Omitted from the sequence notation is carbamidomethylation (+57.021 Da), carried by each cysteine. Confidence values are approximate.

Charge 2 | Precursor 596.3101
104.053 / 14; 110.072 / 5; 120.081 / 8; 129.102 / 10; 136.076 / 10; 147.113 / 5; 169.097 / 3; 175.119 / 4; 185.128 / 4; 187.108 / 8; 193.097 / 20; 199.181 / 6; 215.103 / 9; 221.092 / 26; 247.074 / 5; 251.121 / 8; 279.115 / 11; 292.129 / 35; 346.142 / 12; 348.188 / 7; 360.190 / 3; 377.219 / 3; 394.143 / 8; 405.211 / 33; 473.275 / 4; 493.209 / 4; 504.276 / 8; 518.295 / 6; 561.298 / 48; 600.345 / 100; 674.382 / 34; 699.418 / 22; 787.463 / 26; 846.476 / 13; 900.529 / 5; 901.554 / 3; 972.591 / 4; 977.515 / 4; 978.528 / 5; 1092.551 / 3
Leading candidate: VDMFVPLSQR
ID confidence: 0.99
Could also be: none in contention
Modified residues: none
Formula: C53H86N14O15S
Calculated monoisotopic mass: 1190.6118 Da
Precursor mass error: -5.1 ppm
Share of listed intensity explained: 39%
Bond coverage: 6 of 9
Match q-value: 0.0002
Source protein: Cilia- and flagella-associated protein 43 (Dmel\CG17687, Q9VU57)
Protein positions: 677-686
Species: Drosophila melanogaster
Residues the ladder does not order: P6-Q9
Labelled peaks: 600.345 is y5; 699.418 is y6; 104.053 is Imm-M; 846.476 is y7; 346.142 is b3; 215.103 is b2; 120.081 is Imm-F; 187.108 is a2; 394.143 is internal DMF; 493.209 is b4; 977.515 is y8; 175.119 is y1; 1092.551 is y9
Further peaks fit a co-eluting peptide: GYALLIGVGGSGK, 2+, precursor 596.34. Ions: 147.113 is y1; 221.092 is b2; 292.129 is b3; 348.188 is y4; 405.211 is b4; 504.276 is y6; 518.295 is b5; 561.298 is y7; 674.382 is y8; 787.463 is y9

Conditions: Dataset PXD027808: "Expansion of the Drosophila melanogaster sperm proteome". Biological source: Drosophila melanogaster. The peptides come from proteins digested with trypsin. Instrument for these spectra: Q Exactive.